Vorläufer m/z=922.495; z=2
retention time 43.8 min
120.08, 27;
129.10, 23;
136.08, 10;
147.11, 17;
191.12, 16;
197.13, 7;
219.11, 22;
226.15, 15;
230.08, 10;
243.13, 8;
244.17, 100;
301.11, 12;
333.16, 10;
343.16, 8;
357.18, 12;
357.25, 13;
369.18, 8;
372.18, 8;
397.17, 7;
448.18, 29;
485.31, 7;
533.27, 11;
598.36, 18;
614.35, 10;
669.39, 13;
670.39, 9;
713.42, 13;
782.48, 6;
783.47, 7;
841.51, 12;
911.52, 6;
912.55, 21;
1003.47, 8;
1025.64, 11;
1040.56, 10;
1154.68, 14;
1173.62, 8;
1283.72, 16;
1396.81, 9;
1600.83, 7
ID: FANDLEELAKVEQLPK (confidence 0.99)
Mods: none | Elemental formula: C83H134N20O27 | Monoisotopic mass: 1842.9727 Da | Explained intensity: 79% | Cleavages seen: 14 of 15 | Protein: Translation initiation factor IF-3 (infC, A0A0H5B156) | Observed mass: 1842.975 Da | Order not shown by the fragments: F1-A2
Ions assigned: 147.11: y1, 244.17: y2, 357.25: y3, 485.31: y4, 614.35: y5, 713.42: y6, 841.51: y7, 912.55: y8, 1025.64: y9, 1154.68: y10, 1283.72: y11, 1396.81: y12, 219.11: b2, 333.16: b3, 448.18: b4, 1003.47: b9, 1600.83: b14, 129.10: y1-H2O, 226.15: y2-H2O, 191.12: a2, 230.08: internal ND, 243.13: internal LE, 301.11: internal AND, 343.16: internal NDL, 357.18: internal VEQ, 372.18: internal LEE, 120.08: F immonium

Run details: Taxon: Prevotella intermedia ATCC 25611 = DSM 20706. Sample conditions: strain: ATCC 25611; medium: brain-heart infusion and tryptic soy broth with hemin, vitamin K and cysteine; time: 24 h growth. The protease here was trypsin. Instrument of acquisition: Orbitrap Fusion Lumos.